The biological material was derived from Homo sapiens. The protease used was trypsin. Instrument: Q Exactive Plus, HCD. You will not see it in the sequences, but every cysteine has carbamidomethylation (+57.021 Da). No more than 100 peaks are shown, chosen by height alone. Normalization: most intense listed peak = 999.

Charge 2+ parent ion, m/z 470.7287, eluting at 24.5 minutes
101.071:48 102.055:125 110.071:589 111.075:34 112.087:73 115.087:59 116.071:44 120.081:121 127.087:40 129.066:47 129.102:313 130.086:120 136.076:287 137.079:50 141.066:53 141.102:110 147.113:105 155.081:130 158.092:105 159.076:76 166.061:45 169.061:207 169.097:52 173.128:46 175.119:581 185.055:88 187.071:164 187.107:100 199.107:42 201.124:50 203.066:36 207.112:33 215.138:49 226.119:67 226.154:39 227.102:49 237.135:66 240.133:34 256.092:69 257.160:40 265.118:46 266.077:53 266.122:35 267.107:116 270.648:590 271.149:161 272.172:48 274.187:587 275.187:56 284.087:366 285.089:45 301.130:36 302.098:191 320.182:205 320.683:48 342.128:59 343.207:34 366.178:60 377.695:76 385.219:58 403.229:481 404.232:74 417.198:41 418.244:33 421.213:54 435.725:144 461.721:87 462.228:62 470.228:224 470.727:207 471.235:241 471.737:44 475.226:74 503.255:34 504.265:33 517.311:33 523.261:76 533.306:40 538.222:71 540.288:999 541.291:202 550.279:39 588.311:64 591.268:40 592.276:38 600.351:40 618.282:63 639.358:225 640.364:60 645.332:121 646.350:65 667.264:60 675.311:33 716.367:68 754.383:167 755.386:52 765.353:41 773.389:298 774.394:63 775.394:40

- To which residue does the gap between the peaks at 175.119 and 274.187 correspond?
  The interval measures 99.068 and matches valine (V), residue mass 99.068.

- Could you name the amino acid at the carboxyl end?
  Arginine (R)

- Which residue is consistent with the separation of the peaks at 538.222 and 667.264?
  Gap: 129.042 | Match: glutamate (E) | Residue mass: 129.043

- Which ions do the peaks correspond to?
  175.119  y1
274.187  y2
403.229  y3
540.288  y4
270.648  y4++
639.358  y5
320.182  y5++
754.383  y6
377.695  y6++
421.213  y7++
187.071  b2
302.098  b3
538.222  b5
667.264  b6
158.092  y1-NH3
257.160  y2-NH3
385.219  y3-H2O
523.261  y4-NH3
169.061  b2-H2O
284.087  b3-H2O
159.076  a2
461.721  parent-H2O++
470.727  parent++
185.055  internal SD-H2O
203.066  internal SD
237.135  internal VH
267.107  internal HE
366.178  internal VHE
102.055  imm E
110.071  imm H
112.087  imm R-NH3
111.075  imm H M+1
271.149  y4++ M+1
275.187  y2 M+1
285.089  b3-H2O M+1
320.683  y5++ M+1
404.232  y3 M+1
541.291  y4 M+1
640.364  y5 M+1
755.386  y6 M+1

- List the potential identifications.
  [+27.9949]-ASDVHEVR
Confidence: very likely
Close rivals: nothing close